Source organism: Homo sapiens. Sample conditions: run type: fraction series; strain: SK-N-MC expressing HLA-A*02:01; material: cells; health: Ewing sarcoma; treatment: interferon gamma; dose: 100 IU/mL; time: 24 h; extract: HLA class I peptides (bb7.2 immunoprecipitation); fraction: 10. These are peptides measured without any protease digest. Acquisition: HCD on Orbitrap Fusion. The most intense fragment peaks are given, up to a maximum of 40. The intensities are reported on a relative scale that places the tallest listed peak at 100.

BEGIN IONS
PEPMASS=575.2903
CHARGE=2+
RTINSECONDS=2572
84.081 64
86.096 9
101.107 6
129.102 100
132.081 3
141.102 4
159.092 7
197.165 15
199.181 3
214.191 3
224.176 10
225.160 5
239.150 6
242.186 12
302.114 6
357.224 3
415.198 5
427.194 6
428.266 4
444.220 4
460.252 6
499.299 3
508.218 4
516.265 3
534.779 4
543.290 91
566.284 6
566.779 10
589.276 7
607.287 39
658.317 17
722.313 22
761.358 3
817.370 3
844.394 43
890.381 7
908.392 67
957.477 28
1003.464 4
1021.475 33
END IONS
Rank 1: KLWDVRDSM
Estimated confidence: moderate
Runners-up: KLWDVREGM[Oxidation] [very low]
Different peptides fit this precursor.
Precursor neutral mass: 1148.566 Da
Matched peaks, assuming the first: K-NH3 immonium at 84.08, L/I immonium at 86.10, a1 at 101.11, W immonium at 159.09, a2 at 214.19, b2-H2O at 224.18, b2-NH3 at 225.16, b2 at 242.19, int(WD) at 302.11, int(LWD) at 415.20, b3 at 428.27, y4 at 508.22, b4 at 543.29, precursor-H2O 2+ at 566.28, precursor-NH3 2+ at 566.78, y5-H2O at 589.28, y5 at 607.29, y6 at 722.31, y7-H2O at 890.38, y7 at 908.39, y8-H2O at 1003.46, y8 at 1021.48